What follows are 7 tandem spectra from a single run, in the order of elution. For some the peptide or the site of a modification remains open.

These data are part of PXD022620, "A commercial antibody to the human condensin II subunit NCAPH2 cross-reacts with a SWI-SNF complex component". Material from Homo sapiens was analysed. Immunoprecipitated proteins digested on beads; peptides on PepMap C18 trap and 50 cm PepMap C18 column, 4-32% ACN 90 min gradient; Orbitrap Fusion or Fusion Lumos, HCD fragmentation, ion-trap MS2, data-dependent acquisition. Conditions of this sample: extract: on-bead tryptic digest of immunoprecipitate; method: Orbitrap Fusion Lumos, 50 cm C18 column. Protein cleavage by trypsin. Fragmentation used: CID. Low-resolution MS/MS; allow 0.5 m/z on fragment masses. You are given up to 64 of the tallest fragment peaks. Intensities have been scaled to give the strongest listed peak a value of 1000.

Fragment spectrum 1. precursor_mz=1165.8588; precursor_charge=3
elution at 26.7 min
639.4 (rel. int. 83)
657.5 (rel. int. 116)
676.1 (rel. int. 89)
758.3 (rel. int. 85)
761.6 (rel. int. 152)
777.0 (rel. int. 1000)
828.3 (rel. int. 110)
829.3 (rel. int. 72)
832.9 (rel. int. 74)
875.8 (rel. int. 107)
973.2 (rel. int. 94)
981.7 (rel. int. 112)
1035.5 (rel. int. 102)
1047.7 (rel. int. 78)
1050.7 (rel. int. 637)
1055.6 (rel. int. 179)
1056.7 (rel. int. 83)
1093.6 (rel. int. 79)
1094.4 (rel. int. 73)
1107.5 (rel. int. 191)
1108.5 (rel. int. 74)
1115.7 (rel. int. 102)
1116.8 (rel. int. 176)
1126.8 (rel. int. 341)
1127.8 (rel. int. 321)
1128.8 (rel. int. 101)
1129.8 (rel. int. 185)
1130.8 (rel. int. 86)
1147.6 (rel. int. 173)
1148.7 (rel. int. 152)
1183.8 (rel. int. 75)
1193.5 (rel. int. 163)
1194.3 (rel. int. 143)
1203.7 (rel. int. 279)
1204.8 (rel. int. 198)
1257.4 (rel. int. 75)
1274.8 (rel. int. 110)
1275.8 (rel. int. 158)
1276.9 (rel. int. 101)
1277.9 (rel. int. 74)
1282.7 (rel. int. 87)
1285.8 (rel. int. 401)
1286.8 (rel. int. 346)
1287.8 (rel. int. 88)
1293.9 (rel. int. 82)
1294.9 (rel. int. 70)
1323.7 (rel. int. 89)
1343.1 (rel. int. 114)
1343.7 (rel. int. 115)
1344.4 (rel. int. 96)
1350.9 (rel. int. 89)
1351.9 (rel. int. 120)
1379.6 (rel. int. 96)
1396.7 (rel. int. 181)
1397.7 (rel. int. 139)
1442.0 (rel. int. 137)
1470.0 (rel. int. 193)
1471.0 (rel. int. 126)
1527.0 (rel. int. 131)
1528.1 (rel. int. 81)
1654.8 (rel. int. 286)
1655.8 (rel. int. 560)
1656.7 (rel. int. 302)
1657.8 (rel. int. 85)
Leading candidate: NAEQNGPVDGQGDNPGPQAAEQ(+0.98)GTDTAVPSDSDKK
How sure: 35%
Next best: NAEQNGPVDGQGDNPGPQ(+0.98)AAEQGTDTAVPSDSDKK (30%)
Localization is not certain.
What each peak is, assuming the first:
777.0  y23+++
1047.7  y10+
1050.7  y21++
1093.6  b11-NH3+
1107.5  y22++
1193.5  y24++
1257.4  y25++
1275.8  b26++
1282.7  b13+
1285.8  y26++
1343.7  y27++
1379.6  b14-NH3+
1396.7  b14+
1397.7  b14+ 13C
1442.0  y29++
1470.0  y30++
1655.8  y33++

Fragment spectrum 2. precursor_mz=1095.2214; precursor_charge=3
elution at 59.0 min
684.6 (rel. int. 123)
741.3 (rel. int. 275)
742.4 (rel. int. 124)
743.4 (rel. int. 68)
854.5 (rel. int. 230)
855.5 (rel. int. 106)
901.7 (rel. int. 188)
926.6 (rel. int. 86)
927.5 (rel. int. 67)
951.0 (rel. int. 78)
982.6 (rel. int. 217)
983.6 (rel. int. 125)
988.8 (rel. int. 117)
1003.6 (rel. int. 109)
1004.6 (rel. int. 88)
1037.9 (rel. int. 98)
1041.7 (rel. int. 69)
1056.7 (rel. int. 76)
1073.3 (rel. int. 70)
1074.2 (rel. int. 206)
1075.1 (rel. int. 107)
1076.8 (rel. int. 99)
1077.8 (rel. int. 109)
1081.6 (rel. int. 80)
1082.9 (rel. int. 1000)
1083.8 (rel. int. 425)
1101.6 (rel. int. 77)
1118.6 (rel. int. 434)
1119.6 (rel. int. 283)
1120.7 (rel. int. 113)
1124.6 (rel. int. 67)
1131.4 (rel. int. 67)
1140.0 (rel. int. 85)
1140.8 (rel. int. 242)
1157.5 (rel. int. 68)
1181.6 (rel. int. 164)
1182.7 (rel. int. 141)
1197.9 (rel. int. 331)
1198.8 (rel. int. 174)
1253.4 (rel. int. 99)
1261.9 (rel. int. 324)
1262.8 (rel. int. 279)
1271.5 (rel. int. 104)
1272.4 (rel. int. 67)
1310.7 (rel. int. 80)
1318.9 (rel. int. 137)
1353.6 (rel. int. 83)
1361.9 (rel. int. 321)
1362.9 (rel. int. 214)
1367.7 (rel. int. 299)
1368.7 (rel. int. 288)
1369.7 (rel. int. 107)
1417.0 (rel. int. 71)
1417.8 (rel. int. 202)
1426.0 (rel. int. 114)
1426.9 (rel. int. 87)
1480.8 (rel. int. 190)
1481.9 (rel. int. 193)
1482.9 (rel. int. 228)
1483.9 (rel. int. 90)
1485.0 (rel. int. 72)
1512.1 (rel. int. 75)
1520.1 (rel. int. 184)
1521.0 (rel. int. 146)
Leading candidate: THLGHLLNPGDLVLGFDLANCNLNDEHVNK selected as M+1
How sure: 75%
Next best: THLGHLLN[+0.9840]PGDLVLGFDLANCNLNDEHVNK (5%)
Either deamidation, or the instrument picked a heavier isotope.
What each peak is, assuming the first:
684.6  b13++
741.3  y6+
742.4  y6+ 13C
1353.6  y12-NH3+
1367.7  b13+
1368.7  b13+ 13C
1480.8  b14+
1481.9  b14+ 13C
1512.1  b28++

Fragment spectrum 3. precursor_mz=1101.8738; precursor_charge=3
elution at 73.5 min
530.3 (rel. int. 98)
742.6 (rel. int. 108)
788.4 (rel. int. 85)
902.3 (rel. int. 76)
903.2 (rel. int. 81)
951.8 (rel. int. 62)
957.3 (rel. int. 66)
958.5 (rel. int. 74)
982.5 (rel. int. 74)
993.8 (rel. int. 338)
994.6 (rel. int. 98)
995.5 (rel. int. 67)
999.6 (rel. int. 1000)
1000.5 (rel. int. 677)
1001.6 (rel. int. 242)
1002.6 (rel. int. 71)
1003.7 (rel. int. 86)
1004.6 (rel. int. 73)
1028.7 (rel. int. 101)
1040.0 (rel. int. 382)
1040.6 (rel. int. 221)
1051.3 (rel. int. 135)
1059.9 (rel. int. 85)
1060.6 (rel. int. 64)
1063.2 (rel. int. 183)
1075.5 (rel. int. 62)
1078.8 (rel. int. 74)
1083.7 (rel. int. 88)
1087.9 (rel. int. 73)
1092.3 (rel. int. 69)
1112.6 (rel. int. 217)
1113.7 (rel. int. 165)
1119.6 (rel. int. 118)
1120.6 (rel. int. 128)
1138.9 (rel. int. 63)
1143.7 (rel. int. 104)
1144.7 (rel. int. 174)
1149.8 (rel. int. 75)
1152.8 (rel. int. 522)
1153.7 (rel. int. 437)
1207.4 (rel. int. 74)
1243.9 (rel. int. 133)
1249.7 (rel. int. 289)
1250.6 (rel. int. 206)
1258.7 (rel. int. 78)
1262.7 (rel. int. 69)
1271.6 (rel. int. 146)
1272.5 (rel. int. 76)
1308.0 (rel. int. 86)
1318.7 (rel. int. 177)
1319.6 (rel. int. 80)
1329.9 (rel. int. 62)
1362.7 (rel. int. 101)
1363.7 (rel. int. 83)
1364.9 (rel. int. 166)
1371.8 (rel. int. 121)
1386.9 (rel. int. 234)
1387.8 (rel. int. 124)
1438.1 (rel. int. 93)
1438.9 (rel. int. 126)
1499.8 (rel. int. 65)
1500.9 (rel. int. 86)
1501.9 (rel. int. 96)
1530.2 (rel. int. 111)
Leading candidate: ADNKFNKEQQN(+0.98)AFYEILHLPNLNEEQR
How sure: 55%
Next best: ADNKFNKEQQNAFYEILHLPN(+0.98)LNEEQR (25%)
Localization is not certain.
What each peak is, assuming the first:
788.4  y6+
902.3  y7+
982.5  y8-NH3+
993.8  y16++
999.6  y8+
1000.5  y8+ 13C
1040.0  y25+++
1051.3  y17++
1075.5  b9+
1112.6  y9+
1113.7  y9+ 13C
1152.8  b19++
1243.9  y20++
1249.7  y10+
1250.6  y10+ 13C
1258.7  b21++
1308.0  y21++
1318.7  b11+
1319.6  b11+ 13C
1362.7  y11+
1363.7  y11+ 13C
1364.9  y22++
1371.8  b12-H2O+
1438.1  y23++

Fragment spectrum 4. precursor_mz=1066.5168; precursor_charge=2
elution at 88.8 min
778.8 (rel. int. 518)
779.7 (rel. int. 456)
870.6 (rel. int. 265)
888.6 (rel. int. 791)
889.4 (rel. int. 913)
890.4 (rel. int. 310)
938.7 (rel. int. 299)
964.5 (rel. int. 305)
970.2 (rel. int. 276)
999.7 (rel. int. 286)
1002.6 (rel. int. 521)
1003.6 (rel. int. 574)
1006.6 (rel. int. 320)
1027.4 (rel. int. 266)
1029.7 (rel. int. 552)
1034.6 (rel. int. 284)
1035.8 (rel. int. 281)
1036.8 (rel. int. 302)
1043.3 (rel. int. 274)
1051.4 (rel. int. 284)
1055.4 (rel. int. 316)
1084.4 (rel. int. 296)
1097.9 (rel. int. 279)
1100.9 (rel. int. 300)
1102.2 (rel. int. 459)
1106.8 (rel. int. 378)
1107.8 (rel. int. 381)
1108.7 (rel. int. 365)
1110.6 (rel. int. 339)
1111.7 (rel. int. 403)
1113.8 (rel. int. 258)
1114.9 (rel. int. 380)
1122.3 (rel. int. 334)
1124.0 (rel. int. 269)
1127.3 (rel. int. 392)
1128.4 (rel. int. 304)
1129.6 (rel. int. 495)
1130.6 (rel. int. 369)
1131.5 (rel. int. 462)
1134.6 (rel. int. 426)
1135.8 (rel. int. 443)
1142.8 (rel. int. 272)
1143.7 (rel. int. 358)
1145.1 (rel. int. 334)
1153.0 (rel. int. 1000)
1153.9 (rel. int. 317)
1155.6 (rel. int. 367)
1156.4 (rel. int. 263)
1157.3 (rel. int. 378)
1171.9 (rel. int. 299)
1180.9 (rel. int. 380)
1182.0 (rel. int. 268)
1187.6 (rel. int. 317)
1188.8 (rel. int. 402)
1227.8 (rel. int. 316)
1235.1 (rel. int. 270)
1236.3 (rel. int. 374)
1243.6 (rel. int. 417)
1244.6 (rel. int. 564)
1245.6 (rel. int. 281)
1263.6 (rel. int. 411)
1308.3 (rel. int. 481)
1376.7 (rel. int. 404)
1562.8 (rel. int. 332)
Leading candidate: AGQLEAWLEMN(+0.98)PGYEVAPR
How sure: 80%
What each peak is:
888.6  y8+
938.7  y16++
1002.6  y17++
1003.6  y9+
1129.6  b10+
1130.6  b10+ 13C
1134.6  y10+
1244.6  b11+
1263.6  y11+
1376.7  y12+
1562.8  y13+

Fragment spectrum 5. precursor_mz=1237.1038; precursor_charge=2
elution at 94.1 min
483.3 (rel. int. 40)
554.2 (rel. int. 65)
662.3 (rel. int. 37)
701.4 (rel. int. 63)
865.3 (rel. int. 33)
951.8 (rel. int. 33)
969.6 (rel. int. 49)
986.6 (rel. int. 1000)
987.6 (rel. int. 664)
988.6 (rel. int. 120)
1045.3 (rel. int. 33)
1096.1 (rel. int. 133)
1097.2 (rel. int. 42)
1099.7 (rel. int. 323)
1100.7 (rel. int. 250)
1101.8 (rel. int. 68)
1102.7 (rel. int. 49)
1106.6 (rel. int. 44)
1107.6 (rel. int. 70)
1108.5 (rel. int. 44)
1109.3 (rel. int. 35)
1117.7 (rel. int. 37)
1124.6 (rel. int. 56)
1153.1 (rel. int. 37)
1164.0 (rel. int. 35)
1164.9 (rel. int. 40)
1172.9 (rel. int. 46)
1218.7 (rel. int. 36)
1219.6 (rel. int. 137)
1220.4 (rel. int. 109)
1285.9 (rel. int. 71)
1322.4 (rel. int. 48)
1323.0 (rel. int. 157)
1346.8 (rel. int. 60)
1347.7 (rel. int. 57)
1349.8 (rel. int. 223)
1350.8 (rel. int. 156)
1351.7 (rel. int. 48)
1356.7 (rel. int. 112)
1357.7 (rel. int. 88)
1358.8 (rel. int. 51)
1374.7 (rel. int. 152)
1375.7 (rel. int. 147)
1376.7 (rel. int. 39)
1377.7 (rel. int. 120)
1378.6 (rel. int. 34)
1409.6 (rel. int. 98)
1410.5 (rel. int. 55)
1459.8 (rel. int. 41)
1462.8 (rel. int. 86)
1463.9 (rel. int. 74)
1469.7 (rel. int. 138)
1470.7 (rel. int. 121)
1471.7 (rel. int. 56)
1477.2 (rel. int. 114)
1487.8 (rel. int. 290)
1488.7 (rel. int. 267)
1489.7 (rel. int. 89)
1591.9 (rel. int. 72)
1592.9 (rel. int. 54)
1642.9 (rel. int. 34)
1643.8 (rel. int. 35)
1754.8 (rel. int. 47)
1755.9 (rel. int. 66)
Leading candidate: EQQN(+0.98)AFYEILHLPNLTEEQR
How sure: 55%
Next best: EQQ(+0.98)NAFYEILHLPNLTEEQR (25%); EQ(+0.98)QNAFYEILHLPNLTEEQR (15%)
Localization is not certain.
What each peak is, assuming the first:
483.3  b4-H2O+
554.2  b5-H2O+
662.3  y5+
701.4  b6-H2O+
865.3  b7-NH3+
969.6  y8-NH3+
986.6  y8+
987.6  y8+ 13C
1099.7  y9+
1100.7  y9+ 13C
1106.6  b9-H2O+
1107.6  b9-NH3+
1108.5  b9-NH3+ 13C
1124.6  b9+
1172.9  y19++
1218.7  y10-H2O+
1219.6  b10-H2O+
1220.4  b10-H2O+ 13C
1349.8  y11+
1350.8  y11+ 13C
1356.7  b11-H2O+
1374.7  b11+
1375.7  b11+ 13C
1459.8  a12+
1462.8  y12+
1463.9  y12+ 13C
1469.7  b12-H2O+
1487.8  b12+
1488.7  b12+ 13C
1591.9  y13+
1592.9  y13+ 13C
1754.8  y14+

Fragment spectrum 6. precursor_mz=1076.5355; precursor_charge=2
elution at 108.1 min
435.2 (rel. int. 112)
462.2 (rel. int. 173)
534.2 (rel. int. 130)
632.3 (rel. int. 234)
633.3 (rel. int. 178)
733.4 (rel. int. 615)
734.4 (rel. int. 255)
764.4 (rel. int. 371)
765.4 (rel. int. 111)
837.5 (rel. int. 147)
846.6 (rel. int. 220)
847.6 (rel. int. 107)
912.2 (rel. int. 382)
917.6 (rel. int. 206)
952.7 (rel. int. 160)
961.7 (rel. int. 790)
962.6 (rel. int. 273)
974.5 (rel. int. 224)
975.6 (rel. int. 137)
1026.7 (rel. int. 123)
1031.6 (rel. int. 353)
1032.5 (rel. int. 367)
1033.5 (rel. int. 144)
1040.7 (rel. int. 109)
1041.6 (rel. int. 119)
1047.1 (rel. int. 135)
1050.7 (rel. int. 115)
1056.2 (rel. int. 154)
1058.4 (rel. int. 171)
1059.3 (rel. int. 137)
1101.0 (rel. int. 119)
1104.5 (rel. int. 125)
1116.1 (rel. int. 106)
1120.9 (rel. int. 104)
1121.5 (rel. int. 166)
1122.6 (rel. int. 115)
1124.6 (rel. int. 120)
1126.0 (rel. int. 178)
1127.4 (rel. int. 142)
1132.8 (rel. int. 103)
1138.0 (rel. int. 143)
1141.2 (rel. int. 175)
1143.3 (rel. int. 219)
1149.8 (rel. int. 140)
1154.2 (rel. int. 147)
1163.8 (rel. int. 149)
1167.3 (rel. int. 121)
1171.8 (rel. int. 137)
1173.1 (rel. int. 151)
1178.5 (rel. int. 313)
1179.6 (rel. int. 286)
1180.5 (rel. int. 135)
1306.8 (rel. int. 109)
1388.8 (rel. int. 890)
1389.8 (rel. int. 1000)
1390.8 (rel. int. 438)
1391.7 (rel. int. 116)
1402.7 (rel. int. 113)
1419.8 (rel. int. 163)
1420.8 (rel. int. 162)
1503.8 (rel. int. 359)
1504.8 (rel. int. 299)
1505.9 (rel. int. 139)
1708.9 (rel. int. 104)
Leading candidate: TEVN(+0.98)GFDPLFNAITGLNGSGK
How sure: 80%
What each peak is:
462.2  y5+
632.3  b6-NH3+ or y7+
733.4  y8+
734.4  y8+ 13C
764.4  b7+
765.4  b7+ 13C
846.6  y9+
847.6  y9+ 13C
912.2  y18++
917.6  y10+
961.7  y19++
974.5  b9+
975.6  b9+ 13C
1031.6  y11+
1104.5  b10-NH3+
1121.5  b10+
1122.6  b10+ 13C
1178.5  y12+
1179.6  y12+ 13C
1306.8  b12+
1388.8  y14+
1402.7  b13-NH3+
1419.8  b13+
1420.8  b13+ 13C
1503.8  y15+
1504.8  y15+ 13C

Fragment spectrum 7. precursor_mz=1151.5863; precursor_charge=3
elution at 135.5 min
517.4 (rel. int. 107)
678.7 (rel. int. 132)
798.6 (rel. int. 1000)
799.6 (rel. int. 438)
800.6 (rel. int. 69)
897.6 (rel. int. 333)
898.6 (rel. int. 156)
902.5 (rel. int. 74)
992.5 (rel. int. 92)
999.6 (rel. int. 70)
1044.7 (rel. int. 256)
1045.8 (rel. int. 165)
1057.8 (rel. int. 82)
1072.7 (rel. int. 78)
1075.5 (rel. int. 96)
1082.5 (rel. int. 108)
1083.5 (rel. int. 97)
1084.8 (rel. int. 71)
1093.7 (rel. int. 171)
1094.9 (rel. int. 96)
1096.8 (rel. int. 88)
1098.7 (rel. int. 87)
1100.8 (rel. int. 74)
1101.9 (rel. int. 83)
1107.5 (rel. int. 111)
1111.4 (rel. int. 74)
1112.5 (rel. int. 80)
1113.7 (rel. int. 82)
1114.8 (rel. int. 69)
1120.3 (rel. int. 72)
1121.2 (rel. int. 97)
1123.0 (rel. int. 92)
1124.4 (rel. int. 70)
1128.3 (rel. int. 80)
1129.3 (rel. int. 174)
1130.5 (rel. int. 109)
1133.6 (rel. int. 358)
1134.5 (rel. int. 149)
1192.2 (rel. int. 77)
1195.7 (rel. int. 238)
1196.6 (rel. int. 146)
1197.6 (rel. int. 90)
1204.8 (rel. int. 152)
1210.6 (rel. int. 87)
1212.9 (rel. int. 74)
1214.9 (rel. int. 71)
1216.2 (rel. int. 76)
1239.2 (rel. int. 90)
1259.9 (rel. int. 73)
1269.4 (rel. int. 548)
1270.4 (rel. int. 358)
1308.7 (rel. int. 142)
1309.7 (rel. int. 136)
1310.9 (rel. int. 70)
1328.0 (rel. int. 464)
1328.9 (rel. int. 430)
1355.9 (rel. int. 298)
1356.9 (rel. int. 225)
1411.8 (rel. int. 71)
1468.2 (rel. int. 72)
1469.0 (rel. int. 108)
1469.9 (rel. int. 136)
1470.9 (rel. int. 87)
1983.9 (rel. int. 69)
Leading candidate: LMTPEM[+15.9949]FSEILCDDLDLNPLTFVPAIASAIR selected as M+1
How sure: 50%
Next best: LM[+15.9949]TPEMFSEILCDDLDLNPLTFVPAIASAIR selected as M+1 (40%)
Localization is not certain.
What each peak is, assuming the first:
517.4  y5+
678.7  y13++
798.6  y8+
799.6  y8+ 13C
897.6  y9+
898.6  y9+ 13C
1044.7  y10+
1045.8  y10+ 13C
1072.7  y20++
1082.5  b9+
1120.3  y21-H2O++
1129.3  y21++
1195.7  b10+ or b21-H2O++
1204.8  b21++
1269.4  b22-H2O++
1308.7  b11+
1309.7  b11+ 13C
1328.0  b23++
1355.9  y13+
1356.9  y13+ 13C
1468.2  b26++
1469.9  y14+
1470.9  y14+ 13C